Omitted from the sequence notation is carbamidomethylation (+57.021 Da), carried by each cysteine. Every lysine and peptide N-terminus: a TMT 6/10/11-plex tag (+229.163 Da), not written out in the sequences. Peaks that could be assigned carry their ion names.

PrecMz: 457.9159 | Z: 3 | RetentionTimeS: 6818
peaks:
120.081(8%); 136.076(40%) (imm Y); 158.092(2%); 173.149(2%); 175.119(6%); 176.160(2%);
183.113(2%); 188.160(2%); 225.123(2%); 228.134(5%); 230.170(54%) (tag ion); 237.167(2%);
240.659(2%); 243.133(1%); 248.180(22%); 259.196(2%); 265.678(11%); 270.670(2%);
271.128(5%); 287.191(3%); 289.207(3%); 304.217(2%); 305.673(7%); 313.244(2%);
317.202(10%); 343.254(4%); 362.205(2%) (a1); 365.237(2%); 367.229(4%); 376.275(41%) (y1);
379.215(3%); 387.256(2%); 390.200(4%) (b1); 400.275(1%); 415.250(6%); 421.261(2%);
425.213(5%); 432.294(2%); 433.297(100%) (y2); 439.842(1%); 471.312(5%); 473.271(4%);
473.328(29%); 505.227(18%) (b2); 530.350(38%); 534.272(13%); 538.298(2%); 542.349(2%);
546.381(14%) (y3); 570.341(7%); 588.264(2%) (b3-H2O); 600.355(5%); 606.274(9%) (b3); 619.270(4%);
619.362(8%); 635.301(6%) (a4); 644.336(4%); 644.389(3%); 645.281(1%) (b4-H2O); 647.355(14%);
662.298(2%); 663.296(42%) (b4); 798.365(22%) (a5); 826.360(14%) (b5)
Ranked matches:
1. CDTGYIGK, probability 99%
Elemental formula: C54[13C]8H100N12[15N]2O18S; Monoisotopic mass: 1370.7270 Da; Bond coverage: 7 of 7; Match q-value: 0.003; Source protein: Integrin beta-2 (ITGB2, P05107); Protein positions: 472-479; Residues whose order the peaks leave open: none

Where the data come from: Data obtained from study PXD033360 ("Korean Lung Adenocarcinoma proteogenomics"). Material from Homo sapiens was analysed. Conditions of this sample: material: lung tissue; clinical group: never-smoker lung adenocarcinoma without EGFR or ALK alteration; extract: tryptic peptides, high-pH reversed-phase fraction, global proteome; fraction: 15. The protein sample was treated with trypsin for digestion. The spectra come from Q Exactive, and fragmentation was by HCD.